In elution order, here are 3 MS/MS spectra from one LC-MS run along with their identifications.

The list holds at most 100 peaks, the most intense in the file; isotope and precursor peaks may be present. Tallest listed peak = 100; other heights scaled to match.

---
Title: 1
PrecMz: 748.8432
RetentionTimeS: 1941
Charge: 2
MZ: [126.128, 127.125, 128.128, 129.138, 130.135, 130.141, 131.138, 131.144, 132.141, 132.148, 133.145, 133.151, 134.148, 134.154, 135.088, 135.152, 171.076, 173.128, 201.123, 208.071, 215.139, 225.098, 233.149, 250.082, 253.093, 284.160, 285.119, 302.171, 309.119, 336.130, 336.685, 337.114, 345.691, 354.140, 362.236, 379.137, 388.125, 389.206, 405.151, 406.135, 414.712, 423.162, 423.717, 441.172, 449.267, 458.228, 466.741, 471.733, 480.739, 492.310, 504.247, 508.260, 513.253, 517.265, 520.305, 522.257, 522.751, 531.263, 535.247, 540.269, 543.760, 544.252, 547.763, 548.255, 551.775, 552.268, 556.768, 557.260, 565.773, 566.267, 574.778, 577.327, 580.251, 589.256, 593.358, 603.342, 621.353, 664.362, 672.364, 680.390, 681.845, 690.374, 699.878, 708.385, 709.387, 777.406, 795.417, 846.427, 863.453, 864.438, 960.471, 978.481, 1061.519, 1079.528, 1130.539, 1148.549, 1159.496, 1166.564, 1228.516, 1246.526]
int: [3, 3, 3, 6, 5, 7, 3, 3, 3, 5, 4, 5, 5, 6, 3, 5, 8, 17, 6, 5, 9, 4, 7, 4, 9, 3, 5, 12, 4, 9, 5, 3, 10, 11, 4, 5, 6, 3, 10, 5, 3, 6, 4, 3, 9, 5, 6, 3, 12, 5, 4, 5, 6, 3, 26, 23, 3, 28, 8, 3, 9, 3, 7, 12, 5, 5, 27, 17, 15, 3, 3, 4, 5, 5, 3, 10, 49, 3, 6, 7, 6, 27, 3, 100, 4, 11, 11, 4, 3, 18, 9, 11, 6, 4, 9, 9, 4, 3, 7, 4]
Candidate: [TMTpro]-GSATSSS[Phospho]NTSLT 85%; alternatively [TMTpro]-GSATSS[Phospho]SNTSLT 10%
The peaks do not settle the modification site.
Protein's organism: Homo sapiens
Fragment matches (best match): 126.128 = tag reporter | 127.125 = tag reporter | 128.128 = tag reporter | 129.138 = tag reporter | 130.135 = tag reporter | 130.141 = tag reporter | 131.138 = tag reporter | 131.144 = tag reporter | 132.141 = tag reporter | 132.148 = tag reporter | 133.145 = tag reporter | 133.151 = tag reporter | 134.148 = tag reporter | 134.154 = tag reporter | 135.152 = tag reporter | 215.139 = y2-H2O | 233.149 = y2 | 302.171 = y3-H2O | 362.236 = b1 | 449.267 = b2 | 492.310 = a3 | 517.265 = y5-H2O | 520.305 = b3 | 593.358 = a4 | 603.342 = b4-H2O | 621.353 = b4 | 680.390 = a5 | 690.374 = b5-H2O | 708.385 = b5 | 709.387 = b5 isotope | 777.406 = b6-H2O | 795.417 = b6 | 864.438 = b7-H3PO4 | 978.481 = b8-H3PO4 | 1079.528 = b9-H3PO4 | 1159.496 = b9-H2O | 1166.564 = b10-H3PO4 | 1246.526 = b10-H2O

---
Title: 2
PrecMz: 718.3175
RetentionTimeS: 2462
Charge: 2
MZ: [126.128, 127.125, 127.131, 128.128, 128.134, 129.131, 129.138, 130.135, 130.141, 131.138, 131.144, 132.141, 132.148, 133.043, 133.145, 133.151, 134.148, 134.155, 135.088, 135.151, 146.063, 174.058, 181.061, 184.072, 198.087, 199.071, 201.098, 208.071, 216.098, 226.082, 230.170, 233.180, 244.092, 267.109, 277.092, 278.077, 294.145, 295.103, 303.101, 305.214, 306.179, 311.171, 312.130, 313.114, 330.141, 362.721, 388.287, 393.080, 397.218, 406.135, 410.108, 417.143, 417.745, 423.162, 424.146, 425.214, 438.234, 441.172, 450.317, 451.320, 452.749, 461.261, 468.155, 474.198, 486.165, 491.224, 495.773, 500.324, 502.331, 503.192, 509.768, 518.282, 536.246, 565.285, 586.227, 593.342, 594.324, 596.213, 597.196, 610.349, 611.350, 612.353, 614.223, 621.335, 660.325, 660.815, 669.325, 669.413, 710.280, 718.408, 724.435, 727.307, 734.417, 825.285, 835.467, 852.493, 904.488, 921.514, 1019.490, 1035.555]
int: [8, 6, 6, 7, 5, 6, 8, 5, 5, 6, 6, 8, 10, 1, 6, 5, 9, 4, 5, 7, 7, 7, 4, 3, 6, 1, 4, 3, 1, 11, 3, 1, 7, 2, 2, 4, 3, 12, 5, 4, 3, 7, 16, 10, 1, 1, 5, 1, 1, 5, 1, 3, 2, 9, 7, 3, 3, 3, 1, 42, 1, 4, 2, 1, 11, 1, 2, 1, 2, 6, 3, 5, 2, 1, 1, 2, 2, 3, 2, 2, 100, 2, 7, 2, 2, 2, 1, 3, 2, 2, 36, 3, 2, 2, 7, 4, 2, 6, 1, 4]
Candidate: [Acetyl]-MENS[Phospho]QLC[Carbamidomethyl]K[TMTpro] 99%
Protein's organism: Homo sapiens
Fragment matches: 126.128 = tag reporter | 127.125 = tag reporter | 127.131 = tag reporter | 128.128 = tag reporter | 128.134 = tag reporter | 129.131 = tag reporter | 129.138 = tag reporter | 130.135 = tag reporter | 130.141 = tag reporter | 131.138 = tag reporter | 131.144 = tag reporter | 132.141 = tag reporter | 132.148 = tag reporter | 133.043 = immonium C(cam) | 133.145 = tag reporter | 133.151 = tag reporter | 134.148 = tag reporter | 134.155 = tag reporter | 135.151 = tag reporter | 146.063 = a1 | 174.058 = b1 | 216.098 = int(EN-CO) | 226.082 = int(EN-H2O) | 244.092 = int(EN) | 303.101 = b2 | 305.214 = whole tag | 410.108 = int(NS[Phospho]Q) | 417.143 = b3 | 451.320 = y1 | 461.261 = y5-H3PO4^2 | 486.165 = b4-H3PO4 | 518.282 = y6-H3PO4^2 | 593.342 = y2-H2O | 594.324 = y2-NH3 | 611.350 = y2 | 612.353 = y2 isotope | 614.223 = b5-H3PO4 | 669.325 = precursor-H3PO4^2 | 724.435 = y3 | 727.307 = b6-H3PO4 | 825.285 = b6 | 835.467 = y4-NH3 | 852.493 = y4 | 921.514 = y5-H3PO4 | 1019.490 = y5 | 1035.555 = y6-H3PO4

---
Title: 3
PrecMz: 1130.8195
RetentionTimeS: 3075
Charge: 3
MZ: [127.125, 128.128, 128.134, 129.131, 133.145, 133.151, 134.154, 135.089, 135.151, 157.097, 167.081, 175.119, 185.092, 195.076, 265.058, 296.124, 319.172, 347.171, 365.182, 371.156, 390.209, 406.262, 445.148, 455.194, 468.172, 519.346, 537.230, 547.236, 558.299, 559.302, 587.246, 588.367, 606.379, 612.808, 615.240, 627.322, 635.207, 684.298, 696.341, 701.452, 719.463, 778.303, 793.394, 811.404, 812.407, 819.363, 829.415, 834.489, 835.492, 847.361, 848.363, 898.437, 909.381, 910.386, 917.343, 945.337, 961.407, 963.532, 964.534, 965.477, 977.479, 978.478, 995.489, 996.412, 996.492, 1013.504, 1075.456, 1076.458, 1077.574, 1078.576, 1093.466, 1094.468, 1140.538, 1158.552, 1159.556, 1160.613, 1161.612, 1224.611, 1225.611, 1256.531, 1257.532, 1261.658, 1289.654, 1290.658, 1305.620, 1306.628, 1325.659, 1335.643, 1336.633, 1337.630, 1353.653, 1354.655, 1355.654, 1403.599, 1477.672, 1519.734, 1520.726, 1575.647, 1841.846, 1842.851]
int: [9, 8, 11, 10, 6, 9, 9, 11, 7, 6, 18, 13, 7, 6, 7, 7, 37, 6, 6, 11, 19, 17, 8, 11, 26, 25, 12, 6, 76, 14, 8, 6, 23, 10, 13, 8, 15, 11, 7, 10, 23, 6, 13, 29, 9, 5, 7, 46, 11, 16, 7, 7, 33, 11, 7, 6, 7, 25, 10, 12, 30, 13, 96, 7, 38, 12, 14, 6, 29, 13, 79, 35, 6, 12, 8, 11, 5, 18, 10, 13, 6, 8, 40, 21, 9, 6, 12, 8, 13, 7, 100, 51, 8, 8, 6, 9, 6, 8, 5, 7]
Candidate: [TMTpro]-TISIDENM[Oxidation]EPS[Phospho]PTGDFYPSPSS[Phospho]PAAGSR 90%; alternatively [TMTpro]-TISIDENM[Oxidation]EPSPT[Phospho]GDFYPSPSS[Phospho]PAAGSR 10%
The peaks do not settle the modification site.
Protein's organism: Homo sapiens
Fragment matches (best match): 127.125 = tag reporter | 128.128 = tag reporter | 128.134 = tag reporter | 129.131 = tag reporter | 133.145 = tag reporter | 133.151 = tag reporter | 134.154 = tag reporter | 135.151 = tag reporter | 157.097 = int(PS-CO) | 167.081 = int(PS-H2O) | 175.119 = y1 | 185.092 = int(PS) | 265.058 = int(PS[Phospho]) | 319.172 = y3 | 371.156 = int(PTGD) | 390.209 = y4 | 406.262 = b1 | 455.194 = y9^2 | 519.346 = b2 | 547.236 = y11^2 | 558.299 = y6 | 559.302 = y6 isotope | 588.367 = b3-H2O | 606.379 = b3 | 627.322 = y7-H3PO4 | 635.207 = int(PS[Phospho]PTGD) | 701.452 = b4-H2O | 719.463 = b4 | 811.404 = y9-H3PO4 | 812.407 = y9-H3PO4 isotope | 834.489 = b5 | 835.492 = b5 isotope | 898.437 = y10-H3PO4 | 909.381 = y9 | 910.386 = y9 isotope | 963.532 = b6 | 964.534 = b6 isotope | 995.489 = y11-H3PO4 | 996.412 = y10 | 996.492 = y11-H3PO4 isotope | 1075.456 = y11-H2O | 1076.458 = y11-H2O isotope | 1077.574 = b7 | 1078.576 = b7 isotope | 1093.466 = y11 | 1094.468 = y11 isotope | 1158.552 = y12-H3PO4 | 1159.556 = y12-H3PO4 isotope | 1160.613 = b8-CH4SO | 1161.612 = b8-CH4SO isotope | 1224.611 = b8 | 1225.611 = b8 isotope | 1256.531 = y12 | 1257.532 = y12 isotope | 1289.654 = b9-CH4SO | 1290.658 = b9-CH4SO isotope | 1305.620 = y13-H3PO4 | 1306.628 = y13-H3PO4 isotope | 1325.659 = a9 | 1335.643 = b9-H2O | 1336.633 = b9-NH3 | 1337.630 = b9-NH3 isotope | 1353.653 = b9 | 1354.655 = b9 isotope | 1355.654 = b9 2nd isotope | 1403.599 = y13 | 1477.672 = y15-H3PO4 | 1519.734 = b11-H3PO4 | 1520.726 = b11-H3PO4 isotope | 1575.647 = y15

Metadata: The biological material was derived from Homo sapiens. The sample: run type: fraction series; extract: Fe-NTA phosphopeptide enrichment; fraction: 19. Enzyme used for proteolysis: trypsin. Acquisition: HCD on Orbitrap Ascend.